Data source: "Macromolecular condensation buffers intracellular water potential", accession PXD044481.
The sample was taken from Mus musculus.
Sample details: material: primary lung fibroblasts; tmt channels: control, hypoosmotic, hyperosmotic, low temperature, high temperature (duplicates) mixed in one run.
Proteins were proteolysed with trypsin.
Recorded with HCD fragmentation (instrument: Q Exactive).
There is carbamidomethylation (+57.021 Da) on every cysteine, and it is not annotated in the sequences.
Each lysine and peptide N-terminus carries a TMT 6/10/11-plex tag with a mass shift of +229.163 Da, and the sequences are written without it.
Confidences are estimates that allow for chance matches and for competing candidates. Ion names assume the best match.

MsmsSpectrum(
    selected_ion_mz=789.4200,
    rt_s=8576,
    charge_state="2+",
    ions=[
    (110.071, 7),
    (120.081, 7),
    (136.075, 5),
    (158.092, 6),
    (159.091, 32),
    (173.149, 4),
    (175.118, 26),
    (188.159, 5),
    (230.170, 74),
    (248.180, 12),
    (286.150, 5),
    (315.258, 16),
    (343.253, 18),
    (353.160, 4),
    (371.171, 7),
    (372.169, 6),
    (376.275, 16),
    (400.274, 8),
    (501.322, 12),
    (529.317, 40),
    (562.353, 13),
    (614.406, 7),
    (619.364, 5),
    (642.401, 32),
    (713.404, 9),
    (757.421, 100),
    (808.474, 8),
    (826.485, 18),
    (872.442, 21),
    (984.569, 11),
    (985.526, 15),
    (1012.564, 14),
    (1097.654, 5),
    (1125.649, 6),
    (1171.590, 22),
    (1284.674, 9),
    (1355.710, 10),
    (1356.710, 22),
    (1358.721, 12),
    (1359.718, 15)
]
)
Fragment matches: y1 +R 175.118 | b1 +L 343.253 | b2 +G 400.274 | b3 +E 529.317 | b4 +L 642.401 | b6 +PS 826.485 | b7 +W 1012.564 | b8 +I 1125.649 | y1-NH3 158.092 | y7-CH4SO 872.442 | y8-CH4SO 985.526 | y10-CH4SO 1171.590 | b6-H2O 808.474 | a1 315.258 | a3 501.322 | a4 614.406 | a7 984.569 | a8 1097.654 | precursor-CH4SO++ 757.421 | int(PSW-H2O) 353.160 | int(PSW) 371.171 | W immonium 159.091 | tag ion 230.170
Match: LGELPSWIMM[+15.9949]R - 50%; LGELPSWIM[+15.9949]MR - 45%
Precursor neutral mass: 1576.825 Da